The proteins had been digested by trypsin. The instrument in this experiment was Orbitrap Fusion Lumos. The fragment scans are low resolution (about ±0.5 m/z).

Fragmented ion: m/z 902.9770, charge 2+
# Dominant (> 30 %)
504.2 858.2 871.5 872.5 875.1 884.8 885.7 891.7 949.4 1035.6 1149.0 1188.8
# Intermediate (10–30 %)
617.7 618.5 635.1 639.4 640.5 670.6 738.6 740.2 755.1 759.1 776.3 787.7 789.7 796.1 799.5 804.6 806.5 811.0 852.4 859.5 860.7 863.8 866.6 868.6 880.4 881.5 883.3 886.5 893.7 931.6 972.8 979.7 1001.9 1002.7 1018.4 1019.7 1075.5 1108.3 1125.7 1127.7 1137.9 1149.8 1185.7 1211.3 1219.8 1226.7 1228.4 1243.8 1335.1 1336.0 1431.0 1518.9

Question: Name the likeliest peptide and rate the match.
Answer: NTAALDAFVDAVIESLR (very high, 99%)

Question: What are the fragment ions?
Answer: 1149.0 = y10, 1188.8 = b12, 504.2 = y4, 1001.9 = y9, 617.7 = y5, 639.4 = b7-H2O, 787.7 = y7, 1219.8 = y11, 1002.7 = y9 M+1, 1335.1 = y12, 1431.0 = b14, 1518.9 = y14, 1149.8 = y10 M+1, 804.6 = b8

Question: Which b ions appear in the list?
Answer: b8, b12 and b14.

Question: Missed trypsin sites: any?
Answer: No, none.

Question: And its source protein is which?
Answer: Cytochrome P450-dependent monooxygenase (SELMODRAFT_448922, D8TB69), residues 204 to 220.